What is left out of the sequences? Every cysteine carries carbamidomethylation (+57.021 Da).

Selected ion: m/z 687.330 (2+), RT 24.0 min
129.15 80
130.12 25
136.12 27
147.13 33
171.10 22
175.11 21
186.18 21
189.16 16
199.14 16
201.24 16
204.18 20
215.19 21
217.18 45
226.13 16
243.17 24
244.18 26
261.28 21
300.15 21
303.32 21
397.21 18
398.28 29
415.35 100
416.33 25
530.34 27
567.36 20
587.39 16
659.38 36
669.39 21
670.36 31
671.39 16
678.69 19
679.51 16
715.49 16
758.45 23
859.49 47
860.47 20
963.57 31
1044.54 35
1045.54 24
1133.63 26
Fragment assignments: y1-H2O 129.15, y1 147.13, y2-H2O 186.18, a2 189.16, b2-H2O 199.14, y2 204.18, b2 217.18, y3-H2O 300.15, y4-H2O 397.21, y4-NH3 398.28, y4 415.35, y4 isotope 416.33, y5 530.34, y6 659.38, prec-H2O++ 678.69, b7 715.49, y7 758.45, y8 859.49, y8 isotope 860.47, y10 1044.54, y10 isotope 1045.54
Putative peptide: TDLGQTVEDPNGK
P(correct): 0.99
Modified residues: none
Calculated monoisotopic mass: 1372.6470 Da
Protein: Uncharacterized protein (A0A913X4I0)
Residues: 487-499
Protein's organism: Exaiptasia diaphana
Measured neutral mass: 1372.645 Da
Residues the ladder does not order: T1-D2, G4-Q5, P10-N11

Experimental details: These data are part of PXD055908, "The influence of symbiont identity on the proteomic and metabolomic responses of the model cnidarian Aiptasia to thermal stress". The sample originates from Exaiptasia diaphana. Experimental condition: material: host tissue fraction (symbionts removed). Cleaved with trypsin. Fragmentation by HCD; spectra measured on Orbitrap Fusion Lumos. MS2 resolution: low (0.5 m/z tolerance).